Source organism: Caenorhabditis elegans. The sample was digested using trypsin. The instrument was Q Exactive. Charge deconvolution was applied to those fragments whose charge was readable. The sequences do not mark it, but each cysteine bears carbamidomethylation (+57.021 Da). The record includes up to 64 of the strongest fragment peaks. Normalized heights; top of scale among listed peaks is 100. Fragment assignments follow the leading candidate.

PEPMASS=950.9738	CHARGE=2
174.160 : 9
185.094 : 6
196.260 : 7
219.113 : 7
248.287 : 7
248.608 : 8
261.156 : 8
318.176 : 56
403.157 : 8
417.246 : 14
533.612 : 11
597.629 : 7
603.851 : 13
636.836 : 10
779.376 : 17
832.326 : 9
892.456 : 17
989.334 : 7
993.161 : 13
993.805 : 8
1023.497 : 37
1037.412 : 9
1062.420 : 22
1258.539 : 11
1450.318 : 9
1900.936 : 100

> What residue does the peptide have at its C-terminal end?
Lysine (K).

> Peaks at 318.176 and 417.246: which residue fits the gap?
They sit 99.070 apart, and that matches valine (V) (residue mass 99.068).

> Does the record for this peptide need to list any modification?
Yes, it is modified: cyclisation to pyroglutamate on the N-terminus.

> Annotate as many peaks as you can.
261.156,y2 +NK
318.176,y3 +G
417.246,y4 +V
603.851,y11 2+
403.157,b4
832.326,b7 +EYH
1062.420,b9 +ET
1258.539,b11 +PV
1900.936,parent

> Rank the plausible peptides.
(-17.03)-QSFGEYHETPVILVGNK [0.99]

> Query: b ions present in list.
b4, b7, b9 and b11.

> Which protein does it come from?
Mitochondrial Rho GTPase 1 (miro-1, Q94263), residues 108 to 124.

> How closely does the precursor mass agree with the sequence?
The mass error is -1.9 ppm, as the calculated m/z is 950.9756.

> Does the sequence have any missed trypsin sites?
None present.